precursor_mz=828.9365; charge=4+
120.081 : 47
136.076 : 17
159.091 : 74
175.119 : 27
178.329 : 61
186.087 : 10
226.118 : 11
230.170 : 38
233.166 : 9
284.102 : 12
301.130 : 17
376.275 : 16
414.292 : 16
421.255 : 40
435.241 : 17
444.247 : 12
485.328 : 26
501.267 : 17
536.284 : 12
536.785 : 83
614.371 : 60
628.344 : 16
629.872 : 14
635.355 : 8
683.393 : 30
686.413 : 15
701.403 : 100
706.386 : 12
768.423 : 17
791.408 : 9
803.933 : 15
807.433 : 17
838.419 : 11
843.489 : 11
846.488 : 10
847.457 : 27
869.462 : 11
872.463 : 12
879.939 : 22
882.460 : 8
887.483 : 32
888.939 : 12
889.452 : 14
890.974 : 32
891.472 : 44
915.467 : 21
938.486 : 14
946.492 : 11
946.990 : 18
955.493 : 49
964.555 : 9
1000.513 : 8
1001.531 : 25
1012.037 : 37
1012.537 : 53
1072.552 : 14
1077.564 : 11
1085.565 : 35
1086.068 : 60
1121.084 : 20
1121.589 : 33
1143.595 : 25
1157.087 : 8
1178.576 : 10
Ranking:
- [+229.1629]-ALAESWNAAFLESSAK[+229.1629]ENQTAVDVFR (0.99)
Mods: a TMT 6/10/11-plex tag on the N-terminus and a TMT 6/10/11-plex tag on K16
Chemical formula: C142[13C]8H232N36[15N]2O46
Precursor mass error: -0.7 ppm
Explained intensity: 70%
Bonds covered: 21 of 25
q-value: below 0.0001
Precursor neutral mass: 3311.717 Da
Residues the ladder does not order: A1-L2, E17-Q19, V24-F25
What each peak is:
ion	m/z
y1+	175.12
y3+	421.26
y4+	536.28
y5+	635.36
y6+	706.39
y7+	807.43
y10+	1178.58
y11++	768.42
y12++	803.93
y13++	847.46
y14++	890.97
y15++	955.49
y16++	1012.04
y17++	1085.57
y18++	1121.08
b2+	414.29
b3+	485.33
b4+	614.37
b5+	701.40
b6+	887.48
b7+	1001.53
b8+	1072.55
b9+	1143.60
y14-NH3++	882.46
y15-H2O++	946.49
y15-NH3++	946.99
b5-H2O+	683.39
b6-H2O+	869.46
int. NA	186.09
int. WN	301.13
imm(F)	120.08
imm(W)	159.09
whole tag	230.17
y14++ iso1	891.47
y16++ iso1	1012.54
y17++ iso1	1086.07
y18++ iso1	1121.59

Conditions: The origin of the sample is Homo sapiens. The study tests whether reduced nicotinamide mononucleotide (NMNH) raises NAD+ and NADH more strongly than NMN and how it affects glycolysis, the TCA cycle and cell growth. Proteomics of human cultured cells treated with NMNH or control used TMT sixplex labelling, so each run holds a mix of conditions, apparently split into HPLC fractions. The enzyme used for digestion was trypsin. MS/MS on Orbitrap Fusion Lumos, fragmentation by HCD.